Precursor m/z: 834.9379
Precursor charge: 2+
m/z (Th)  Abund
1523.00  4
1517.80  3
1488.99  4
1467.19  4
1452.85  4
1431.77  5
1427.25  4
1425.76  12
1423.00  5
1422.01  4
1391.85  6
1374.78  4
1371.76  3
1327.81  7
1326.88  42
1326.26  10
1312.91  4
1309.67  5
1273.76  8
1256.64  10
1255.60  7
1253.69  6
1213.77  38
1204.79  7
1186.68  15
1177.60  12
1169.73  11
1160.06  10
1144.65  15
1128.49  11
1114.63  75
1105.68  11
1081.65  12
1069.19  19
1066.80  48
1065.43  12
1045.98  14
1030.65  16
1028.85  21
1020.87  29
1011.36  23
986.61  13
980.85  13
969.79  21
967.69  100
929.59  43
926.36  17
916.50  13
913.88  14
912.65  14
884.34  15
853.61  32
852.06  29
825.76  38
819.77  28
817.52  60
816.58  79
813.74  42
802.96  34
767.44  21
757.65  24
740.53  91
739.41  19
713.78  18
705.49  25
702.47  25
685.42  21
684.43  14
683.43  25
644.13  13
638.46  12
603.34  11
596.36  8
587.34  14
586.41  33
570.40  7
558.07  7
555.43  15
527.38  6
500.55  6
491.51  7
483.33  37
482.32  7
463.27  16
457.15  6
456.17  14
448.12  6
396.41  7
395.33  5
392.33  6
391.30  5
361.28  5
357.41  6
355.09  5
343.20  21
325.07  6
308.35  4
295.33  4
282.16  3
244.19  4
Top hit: NEVLM[+15.9949]VNIGSLSTGGR[+6.0201]
Posterior probability: 99%
Alternatives: none
Chemical formula: C62[13C]6H119N21O25S
Error: +0.3 ppm
Backbone bonds with an ion: 14 of 15
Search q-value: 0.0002
Residues the ladder does not order: N1-E2
Peak assignments:
b2	244.19
y3	295.33
b3	343.20
y4	396.41
y5	483.33
b5-NH3	586.41
b5-NH3 M+1	587.34
y6	596.36
b5	603.34
y7	683.43
b6-NH3	685.42
b6	702.47
y14++	713.78
y8	740.53
b7	816.58
prec-H2O++	825.76
y9	853.61
b8-NH3	912.65
b8	929.59
y10	967.69
b9	986.61
y11	1066.80
b11-NH3	1169.73
b11	1186.68
y12	1213.77
b12-NH3	1256.64
b12	1273.76
y13	1326.88
y13 M+1	1327.81
b13	1374.78
y14	1425.76
b14	1431.77
b15	1488.99

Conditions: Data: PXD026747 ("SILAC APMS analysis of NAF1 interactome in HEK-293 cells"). Organism of origin: Homo sapiens. The sample: strain: Flp-In T-REx 293; material: cells; time: 3 h induction. Protease used: trypsin. The spectra were recorded on LTQ Orbitrap Elite. Fragment tolerance: 0.5 m/z.